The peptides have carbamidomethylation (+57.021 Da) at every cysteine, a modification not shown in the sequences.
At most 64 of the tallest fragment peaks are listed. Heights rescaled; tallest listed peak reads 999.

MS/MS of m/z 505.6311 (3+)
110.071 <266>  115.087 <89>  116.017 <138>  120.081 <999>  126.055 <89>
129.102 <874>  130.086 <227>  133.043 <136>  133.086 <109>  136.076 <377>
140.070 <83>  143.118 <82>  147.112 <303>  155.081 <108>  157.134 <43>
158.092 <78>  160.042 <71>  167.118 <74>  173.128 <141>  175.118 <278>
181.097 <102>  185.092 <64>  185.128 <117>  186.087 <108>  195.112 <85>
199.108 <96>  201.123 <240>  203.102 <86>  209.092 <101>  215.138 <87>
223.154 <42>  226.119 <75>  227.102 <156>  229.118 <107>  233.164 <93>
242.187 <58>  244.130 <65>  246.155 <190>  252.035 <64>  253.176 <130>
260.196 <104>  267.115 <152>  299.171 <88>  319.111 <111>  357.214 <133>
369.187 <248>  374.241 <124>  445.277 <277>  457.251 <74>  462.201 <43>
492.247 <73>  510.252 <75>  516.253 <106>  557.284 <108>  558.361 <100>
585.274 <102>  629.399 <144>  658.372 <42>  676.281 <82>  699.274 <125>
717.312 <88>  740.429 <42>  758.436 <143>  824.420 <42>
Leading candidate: IKDLSTVEALANLK
Confidence: 99%
Alternatives: none close
Monoisotopic mass: 1513.8716 Da
Precursor error: -0.1 ppm
Explained intensity: 28%
Backbone bonds with an ion: 10 of 13
Protein match: Acidic leucine-rich nuclear phosphoprotein 32 family member (anp32e.S, Q505N1)
Protein positions: 100-113
Species: Xenopus laevis
Observed mass: 1513.871 Da
Ion assignments: y1-18 at 129.10; y1-17 at 130.09; y1 at 147.11; b2 at 242.19; y2 at 260.20; b3 at 357.21; y3 at 374.24; y4 at 445.28; y5 at 558.36; y6 at 629.40; b6 at 658.37; b7-17 at 740.43; y7 at 758.44

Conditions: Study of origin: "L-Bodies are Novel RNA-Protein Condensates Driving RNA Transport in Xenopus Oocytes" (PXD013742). Material from Xenopus laevis was analysed. Sample details: material: oocyte lysate, cross-linked, size-exclusion void-volume fractions; time: stage II oocyte. The proteins underwent trypsin digestion. Note that the instrument was Q Exactive.